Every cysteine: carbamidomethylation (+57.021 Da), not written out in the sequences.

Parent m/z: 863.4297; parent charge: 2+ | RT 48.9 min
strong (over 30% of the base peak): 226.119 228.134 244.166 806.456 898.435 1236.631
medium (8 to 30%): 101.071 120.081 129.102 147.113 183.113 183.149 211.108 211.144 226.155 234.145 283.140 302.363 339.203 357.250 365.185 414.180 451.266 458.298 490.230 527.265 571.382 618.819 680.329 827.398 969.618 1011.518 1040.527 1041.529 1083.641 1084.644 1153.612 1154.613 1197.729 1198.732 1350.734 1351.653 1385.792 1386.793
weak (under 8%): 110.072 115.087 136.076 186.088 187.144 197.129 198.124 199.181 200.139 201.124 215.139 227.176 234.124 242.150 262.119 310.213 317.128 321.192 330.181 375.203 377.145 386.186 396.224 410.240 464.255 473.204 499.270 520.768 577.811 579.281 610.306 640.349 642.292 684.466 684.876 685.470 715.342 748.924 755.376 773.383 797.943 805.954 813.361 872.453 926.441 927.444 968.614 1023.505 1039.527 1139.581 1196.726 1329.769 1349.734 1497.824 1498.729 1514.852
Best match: LNFDPQIAFTDVMSK (confident)
PTMs: none
Elemental formula: C78H120N18O24S
Share of listed intensity explained: 33%
Bond coverage: 13 of 14
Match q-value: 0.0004
Peak identities:
imm Q: 101.071
imm F: 120.081
y1-H2O: 129.102
y1: 147.113
a2: 200.139
b2-NH3: 211.108
b2: 228.134
y2: 234.145
y3: 365.185
b3: 375.203
internal-NFD: 377.145
internal-PQIA: 410.240
y4: 464.255
b4-NH3: 473.204
b4: 490.230
y5: 579.281
y11-NH3++: 610.306
y11++: 618.819
y6: 680.329
b6: 715.342
y7: 827.398
y8: 898.435
y9: 1011.518
y10: 1139.581
y11: 1236.631
y12: 1351.653
y13: 1498.729
Apparently also in the isolation window: LPQGMIDGNLLITLPK (2+), giving b2 211.144, y2 244.166, b3 339.203, y3 357.250, b4 396.224, y4 458.298, b5 527.265, y5 571.382, b6 640.349, y6 684.466, b7 755.376, b9 926.441, y9 968.614, b10 1039.527, y10 1083.641, y11 1196.726

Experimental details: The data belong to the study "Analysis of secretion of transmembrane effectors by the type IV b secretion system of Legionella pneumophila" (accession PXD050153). The sample is from Legionella pneumophila. The digest was prepared with trypsin. Instrument: Q Exactive; fragmentation: HCD.